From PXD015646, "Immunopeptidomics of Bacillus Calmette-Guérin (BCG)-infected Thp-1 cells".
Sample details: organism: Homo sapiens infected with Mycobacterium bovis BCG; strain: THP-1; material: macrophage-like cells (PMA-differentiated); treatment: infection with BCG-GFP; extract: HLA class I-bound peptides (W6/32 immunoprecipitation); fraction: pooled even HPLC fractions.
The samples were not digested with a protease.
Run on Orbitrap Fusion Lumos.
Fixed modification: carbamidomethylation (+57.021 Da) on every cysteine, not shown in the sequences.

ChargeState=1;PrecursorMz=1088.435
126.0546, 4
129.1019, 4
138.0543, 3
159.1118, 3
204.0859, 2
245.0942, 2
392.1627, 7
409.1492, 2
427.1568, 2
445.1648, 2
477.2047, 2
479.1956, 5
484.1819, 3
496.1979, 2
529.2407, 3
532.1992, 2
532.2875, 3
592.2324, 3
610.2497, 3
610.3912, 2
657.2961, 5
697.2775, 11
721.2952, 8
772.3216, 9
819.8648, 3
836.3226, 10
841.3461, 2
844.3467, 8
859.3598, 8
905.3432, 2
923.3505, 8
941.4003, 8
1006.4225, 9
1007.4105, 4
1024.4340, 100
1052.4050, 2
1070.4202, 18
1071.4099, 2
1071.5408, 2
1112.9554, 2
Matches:
1. M[Oxidation]PFSGGQDSF, probability 99%
Elemental formula: C47H65N11O17S | Calculated monoisotopic mass: 1087.4281 Da | Matched intensity: 79% | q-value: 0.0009 | Protein: Centrosome-associated protein 350 (CEP350, Q5VT06) | Protein positions: 1667-1676 | Precursor neutral mass: 1087.428 Da | Order taken from the database: none
Marked peaks: 245.0942 = b2, 392.1627 = b3, 479.1956 = b4, 496.1979 = y4, 529.2407 = b6-CH4SO, 592.2324 = y6-H2O, 610.2497 = y6, 657.2961 = b7-CH4SO, 697.2775 = y7, 721.2952 = b7, 772.3216 = b8-CH4SO, 836.3226 = b8, 844.3467 = y8, 859.3598 = b9-CH4SO, 905.3432 = b9-H2O, 923.3505 = b9, 941.4003 = y9, 1024.4340 = p-CH4SO, 1070.4202 = p-H2O, 1071.4099 = p-NH3